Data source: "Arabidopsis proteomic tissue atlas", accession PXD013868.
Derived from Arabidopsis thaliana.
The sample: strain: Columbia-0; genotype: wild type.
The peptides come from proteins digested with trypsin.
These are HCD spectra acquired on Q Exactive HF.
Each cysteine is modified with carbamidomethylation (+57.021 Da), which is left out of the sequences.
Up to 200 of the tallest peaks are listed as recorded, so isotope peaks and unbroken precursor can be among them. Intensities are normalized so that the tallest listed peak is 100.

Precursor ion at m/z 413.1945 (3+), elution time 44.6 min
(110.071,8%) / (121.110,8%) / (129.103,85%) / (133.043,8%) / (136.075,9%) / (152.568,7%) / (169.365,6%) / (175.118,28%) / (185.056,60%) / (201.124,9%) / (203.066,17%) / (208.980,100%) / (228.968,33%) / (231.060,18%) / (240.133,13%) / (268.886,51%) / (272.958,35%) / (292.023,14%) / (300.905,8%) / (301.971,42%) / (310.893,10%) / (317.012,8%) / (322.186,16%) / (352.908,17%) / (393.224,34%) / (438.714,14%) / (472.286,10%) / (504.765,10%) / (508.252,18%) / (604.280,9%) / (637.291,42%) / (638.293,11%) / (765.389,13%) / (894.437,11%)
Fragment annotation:
- 637.29: y5
- 393.22: y3
- 175.12: y1
- 508.25: y4
- 231.06: b2
- 203.07: a2
- 322.19: y2
- 438.71: y7-H2O(2+)
- 765.39: y6
- 638.29: y5+i
- 894.44: y7
Peptide call: DDIEKEDAFR
Assignment confidence: near certain, 99%
Other contenders: none close
Modified residues: none; Precursor mass error: -0.5 ppm; Explained intensity: 28%; Bonds covered: 8 of 9; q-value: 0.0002